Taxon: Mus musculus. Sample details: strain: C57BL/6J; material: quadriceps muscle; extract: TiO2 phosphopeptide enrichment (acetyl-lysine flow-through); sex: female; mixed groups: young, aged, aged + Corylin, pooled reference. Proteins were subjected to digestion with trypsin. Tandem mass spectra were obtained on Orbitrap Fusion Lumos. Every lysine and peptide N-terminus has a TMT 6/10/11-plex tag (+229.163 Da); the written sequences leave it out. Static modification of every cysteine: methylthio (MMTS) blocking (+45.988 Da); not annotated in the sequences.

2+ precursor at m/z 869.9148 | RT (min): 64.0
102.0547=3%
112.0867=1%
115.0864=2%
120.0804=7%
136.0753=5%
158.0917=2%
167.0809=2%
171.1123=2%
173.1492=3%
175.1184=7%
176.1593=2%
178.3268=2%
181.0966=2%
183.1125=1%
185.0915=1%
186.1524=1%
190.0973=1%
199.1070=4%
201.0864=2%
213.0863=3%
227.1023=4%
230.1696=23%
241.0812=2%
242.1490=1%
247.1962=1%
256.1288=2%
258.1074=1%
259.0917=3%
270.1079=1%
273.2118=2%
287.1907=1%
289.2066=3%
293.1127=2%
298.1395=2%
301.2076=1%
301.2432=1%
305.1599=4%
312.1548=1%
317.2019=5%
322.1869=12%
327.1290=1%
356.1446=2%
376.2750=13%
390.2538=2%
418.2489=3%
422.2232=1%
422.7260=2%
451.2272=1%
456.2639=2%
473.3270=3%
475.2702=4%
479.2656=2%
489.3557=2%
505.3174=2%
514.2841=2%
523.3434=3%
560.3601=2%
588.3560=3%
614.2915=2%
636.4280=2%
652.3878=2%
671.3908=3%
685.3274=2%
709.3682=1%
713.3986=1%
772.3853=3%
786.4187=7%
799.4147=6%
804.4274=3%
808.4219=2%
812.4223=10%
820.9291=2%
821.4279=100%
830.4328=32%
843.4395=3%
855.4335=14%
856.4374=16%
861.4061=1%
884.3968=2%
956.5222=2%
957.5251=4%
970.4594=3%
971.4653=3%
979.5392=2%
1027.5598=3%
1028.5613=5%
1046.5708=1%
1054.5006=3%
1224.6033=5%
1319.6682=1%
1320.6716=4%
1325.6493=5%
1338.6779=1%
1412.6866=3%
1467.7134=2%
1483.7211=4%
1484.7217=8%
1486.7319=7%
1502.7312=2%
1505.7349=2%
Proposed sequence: STGLT[Phospho]DGIAYEFR 99%
Modifications: phosphorylation on T5
Monoisotopic mass: 1737.8178 Da
Mass error: -1.6 ppm
Intensity explained: 31%
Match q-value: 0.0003
From protein: Titin (Ttn, A2ASS6)
Protein positions: 23109-23121
Taxon: Mus musculus
Order taken from the database: G7-I8
Matched peaks: y(1) at 175.1184, y(2) at 322.1869, y(3) at 451.2272, y(4) at 614.2915, y(5) at 685.3274, y(7) at 855.4335, y(8) at 970.4594, b(1) at 317.2019, b(2) at 418.2489, b(3) at 475.2702, b(4) at 588.3560, b(6) at 884.3968, b(8) at 1054.5006, y(1)-NH3 at 158.0917, y(2)-NH3 at 305.1599, b(5)-H3PO4 at 671.3908, b(6)-H3PO4 at 786.4187, b(7)-H3PO4 at 843.4395, b(8)-H3PO4 at 956.5222, b(9)-H3PO4 at 1027.5598, b(11)-H3PO4 at 1319.6682, a(1) at 289.2066, a(2) at 390.2538, a(4) at 560.3601, prec-H3PO4++ at 820.9291, prec-NH3++ at 861.4061, internal GIA at 242.1490, imm E at 102.0547, imm R-NH3 at 112.0867, imm F at 120.0804, imm Y at 136.0753, intact tag at 230.1696, y(8) iso1 at 971.4653